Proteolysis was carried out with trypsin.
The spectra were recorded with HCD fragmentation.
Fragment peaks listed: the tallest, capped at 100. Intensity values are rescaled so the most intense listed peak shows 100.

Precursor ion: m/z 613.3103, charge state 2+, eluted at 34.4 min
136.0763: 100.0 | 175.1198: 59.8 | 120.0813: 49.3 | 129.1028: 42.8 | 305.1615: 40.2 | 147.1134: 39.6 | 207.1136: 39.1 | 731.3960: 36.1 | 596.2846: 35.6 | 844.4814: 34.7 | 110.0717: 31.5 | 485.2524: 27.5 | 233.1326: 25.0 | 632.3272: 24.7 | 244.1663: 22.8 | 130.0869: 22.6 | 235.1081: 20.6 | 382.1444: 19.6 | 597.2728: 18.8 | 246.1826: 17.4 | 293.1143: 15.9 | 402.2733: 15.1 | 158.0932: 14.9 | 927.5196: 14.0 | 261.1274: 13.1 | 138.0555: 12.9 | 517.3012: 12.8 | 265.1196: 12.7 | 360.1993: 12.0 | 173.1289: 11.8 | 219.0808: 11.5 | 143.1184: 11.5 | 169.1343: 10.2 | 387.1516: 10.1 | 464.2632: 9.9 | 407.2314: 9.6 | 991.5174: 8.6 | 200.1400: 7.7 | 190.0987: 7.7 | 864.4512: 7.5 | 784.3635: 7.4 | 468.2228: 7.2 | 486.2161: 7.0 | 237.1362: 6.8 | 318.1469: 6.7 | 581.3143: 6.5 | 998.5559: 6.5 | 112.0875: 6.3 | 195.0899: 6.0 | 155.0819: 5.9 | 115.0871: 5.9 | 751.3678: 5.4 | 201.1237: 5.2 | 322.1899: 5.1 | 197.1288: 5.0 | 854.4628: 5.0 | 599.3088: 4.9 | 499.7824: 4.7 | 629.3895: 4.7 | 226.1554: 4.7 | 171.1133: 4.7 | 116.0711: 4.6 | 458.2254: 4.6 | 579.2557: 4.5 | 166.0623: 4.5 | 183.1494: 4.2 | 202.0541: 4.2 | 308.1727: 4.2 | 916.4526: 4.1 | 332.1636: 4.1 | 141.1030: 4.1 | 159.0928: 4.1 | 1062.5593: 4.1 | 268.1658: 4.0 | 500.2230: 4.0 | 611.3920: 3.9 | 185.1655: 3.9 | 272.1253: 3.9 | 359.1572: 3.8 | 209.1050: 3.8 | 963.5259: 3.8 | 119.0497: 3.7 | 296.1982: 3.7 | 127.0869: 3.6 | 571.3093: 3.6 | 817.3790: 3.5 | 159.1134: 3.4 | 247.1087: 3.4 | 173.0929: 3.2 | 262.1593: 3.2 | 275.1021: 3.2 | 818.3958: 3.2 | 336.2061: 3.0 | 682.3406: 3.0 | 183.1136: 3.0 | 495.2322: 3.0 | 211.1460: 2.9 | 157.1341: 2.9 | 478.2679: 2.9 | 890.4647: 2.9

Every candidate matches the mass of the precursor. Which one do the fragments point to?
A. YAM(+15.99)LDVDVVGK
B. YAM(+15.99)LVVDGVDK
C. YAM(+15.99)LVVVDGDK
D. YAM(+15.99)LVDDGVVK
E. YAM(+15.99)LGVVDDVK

Answer D: YAM(+15.99)LVDDGVVK.

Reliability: almost certain, 99%
Ion assignments:
129.1028: y1-H2O+
130.0869: y1-NH3+
136.0763: Y immonium
147.1134: y1+
207.1136: a2+
235.1081: b2+
246.1826: y2+
272.1253: internal DGV
318.1469: b3-CH4SO+
332.1636: internal AM(+15.99)L
382.1444: b3+
387.1516: internal VDDG
402.2733: y4+
495.2322: b4+
517.3012: y5+
581.3143: precursor-CH4SO++
632.3272: y6+
731.3960: y7+
817.3790: b8-CH4SO+
844.4814: y8+
927.5196: y9-CH4SO+
991.5174: y9+
998.5559: y10-CH4SO+
1062.5593: y10+
Another precursor seems to contribute: M(+15.99)LVIGSEAPYK (2+), giving b2+ 261.1274, b3+ 360.1993, y3+ 407.2314, y4+ 478.2679, y7+ 751.3678, y8+ 864.4512